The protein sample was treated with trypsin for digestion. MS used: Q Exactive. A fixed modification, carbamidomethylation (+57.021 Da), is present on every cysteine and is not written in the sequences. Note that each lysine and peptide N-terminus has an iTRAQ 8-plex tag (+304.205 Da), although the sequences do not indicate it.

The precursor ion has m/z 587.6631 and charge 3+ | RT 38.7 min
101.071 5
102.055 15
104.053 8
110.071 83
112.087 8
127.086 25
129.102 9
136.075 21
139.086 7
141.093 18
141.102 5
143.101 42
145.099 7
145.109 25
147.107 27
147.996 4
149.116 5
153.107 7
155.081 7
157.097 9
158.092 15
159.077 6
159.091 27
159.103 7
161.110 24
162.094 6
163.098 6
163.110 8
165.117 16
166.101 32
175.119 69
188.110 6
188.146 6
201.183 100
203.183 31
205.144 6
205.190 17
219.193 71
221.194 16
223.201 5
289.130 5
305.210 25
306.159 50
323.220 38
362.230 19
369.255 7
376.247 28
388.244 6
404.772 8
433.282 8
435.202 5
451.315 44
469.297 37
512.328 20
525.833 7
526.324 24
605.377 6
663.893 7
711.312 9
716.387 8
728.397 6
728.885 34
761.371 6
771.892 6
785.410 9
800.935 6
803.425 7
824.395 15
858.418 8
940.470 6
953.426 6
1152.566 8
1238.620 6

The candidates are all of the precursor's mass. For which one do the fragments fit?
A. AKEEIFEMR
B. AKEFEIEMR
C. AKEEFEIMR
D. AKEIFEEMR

AKEIFEEMR, option D. Matched b and y ions by option: 9 for A, 9 for B, 7 for C and 11 for D.

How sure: 99%
Matched peaks:
175.12 → y1
306.16 → y2
435.20 → y3
711.31 → y5
824.40 → y6
953.43 → y7
376.25 → b1
404.77 → b2++
469.30 → b3++
525.83 → b4++
663.89 → b6++
158.09 → y1-NH3
289.13 → y2-NH3
785.41 → b8-NH3++
102.06 → imm(E)
104.05 → imm(M)
112.09 → imm(R-NH3)
305.21 → cleaved tag